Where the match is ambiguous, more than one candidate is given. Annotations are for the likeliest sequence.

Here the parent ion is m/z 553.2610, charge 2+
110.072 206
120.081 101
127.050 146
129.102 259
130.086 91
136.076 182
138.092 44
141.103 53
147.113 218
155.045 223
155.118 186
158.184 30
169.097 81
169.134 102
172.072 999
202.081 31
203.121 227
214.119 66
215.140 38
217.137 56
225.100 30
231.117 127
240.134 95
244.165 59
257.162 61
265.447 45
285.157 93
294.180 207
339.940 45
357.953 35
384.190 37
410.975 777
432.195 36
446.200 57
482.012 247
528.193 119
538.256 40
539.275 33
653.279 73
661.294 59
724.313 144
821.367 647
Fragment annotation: 147.113 y1 +K, 294.180 y2 +F, 538.256 y4 +ED, 653.279 y5 +D, 724.313 y6 +A, 821.367 y7 +P, 172.072 b2 +GN, 285.157 b3 +L, 129.102 y1-H2O, 130.086 y1-NH3, 155.045 b2-NH3, 257.162 a3, 141.103 internal PA-CO, 169.097 internal PA, 528.193 internal PADED, 120.081 imm. F
Leading candidate: GNLPADEDFK
Match confidence: 0.99
Elemental formula: C48H72N12O18 | Monoisotopic mass: 1104.5088 Da | Share of listed intensity explained: 53% | Backbone bonds with an ion: 7 of 9 | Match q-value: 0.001 | Source protein: ATP synthase subunit alpha (atpA, P37808) | Species: Bacillus subtilis | Peptide ends: one end was not made by the enzyme | Order not shown by the fragments: G1-N2, E7-D8

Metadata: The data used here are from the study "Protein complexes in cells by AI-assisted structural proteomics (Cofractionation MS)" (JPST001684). The sample was sourced from Bacillus subtilis subsp. subtilis str. 168. Sample conditions: strain: 168. The sample was digested using trypsin. The mass spectrometer used for acquisition was Q Exactive.